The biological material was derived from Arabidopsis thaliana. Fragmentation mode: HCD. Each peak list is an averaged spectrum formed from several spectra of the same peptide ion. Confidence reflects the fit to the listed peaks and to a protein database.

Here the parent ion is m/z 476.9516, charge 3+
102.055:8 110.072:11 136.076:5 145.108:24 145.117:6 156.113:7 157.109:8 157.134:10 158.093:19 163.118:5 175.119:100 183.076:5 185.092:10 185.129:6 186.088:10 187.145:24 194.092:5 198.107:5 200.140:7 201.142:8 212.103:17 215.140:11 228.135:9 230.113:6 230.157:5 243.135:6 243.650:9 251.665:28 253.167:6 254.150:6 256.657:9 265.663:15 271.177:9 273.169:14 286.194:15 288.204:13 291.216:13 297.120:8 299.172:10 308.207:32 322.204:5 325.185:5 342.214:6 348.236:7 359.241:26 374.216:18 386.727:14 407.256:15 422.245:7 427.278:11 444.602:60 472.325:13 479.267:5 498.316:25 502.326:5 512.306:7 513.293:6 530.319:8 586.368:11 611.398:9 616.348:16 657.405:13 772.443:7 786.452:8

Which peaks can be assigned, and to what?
{"y1 +R": 175.119, "y2 +L": 288.204, "y3 +A": 359.241, "y4 +L": 472.325, "y5 +N": 586.368, "y6 +A": 657.405, "y7 +E": 786.452, "b2 2+ +(itraq4)-RQ": 215.140, "b3 +T": 530.319, "b3 2+": 265.663, "b4 2+ +I": 322.204, "b5 +E": 772.443, "b5 2+": 386.727, "b6 2+ +A": 422.245, "b7 2+ +N": 479.267, "y1-H2O": 157.109, "y1-NH3": 158.093, "y2-NH3": 271.177, "y3-NH3": 342.214, "b3-H2O": 512.306, "b3-NH3": 513.293, "b3-H2O 2+": 256.657, "a3": 502.326, "internal ANL": 299.172, "Imm-E": 102.055, "whole tag": 145.108}

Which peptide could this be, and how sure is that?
{"(itraq4)-RQTIEANLALR": "99%"}

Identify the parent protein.
ATP synthase epsilon chain, chloroplastic (atpE, P09468), residues 110 to 120.

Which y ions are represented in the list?
y1, y2, y3, y4, y5, y6 and y7.